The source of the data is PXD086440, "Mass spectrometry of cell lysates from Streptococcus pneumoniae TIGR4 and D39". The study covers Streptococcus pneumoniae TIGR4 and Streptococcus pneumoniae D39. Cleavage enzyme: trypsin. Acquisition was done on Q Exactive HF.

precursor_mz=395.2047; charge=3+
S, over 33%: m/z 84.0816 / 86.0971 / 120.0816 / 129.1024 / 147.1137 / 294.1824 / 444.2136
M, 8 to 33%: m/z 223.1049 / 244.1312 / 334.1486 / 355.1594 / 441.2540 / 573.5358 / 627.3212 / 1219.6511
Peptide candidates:
- DKEALDAFFK, 0.99
Calculated mass: 1182.5921 Da | Error: +0.2 ppm | Cleavages seen: 6 of 9 | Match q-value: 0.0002 | Source protein: Ribonucleoside-diphosphate reductase (nrdE, A0A0H2ZNG8) | Protein positions: 31-40 | Precursor neutral mass: 1182.592 Da | Stretches of unproven order: D1-K2, E3-A4, D6-A7
Peak identities: 147.1137: y1+; 294.1824: y2+; 441.2540: y3+; 627.3212: y5+; 244.1312: b2+; 444.2136: b4+; 129.1024: y1-H2O+; 355.1594: b3-H2O+; 84.0816: imm. K-NH3; 86.0971: imm. L/I; 120.0816: imm. F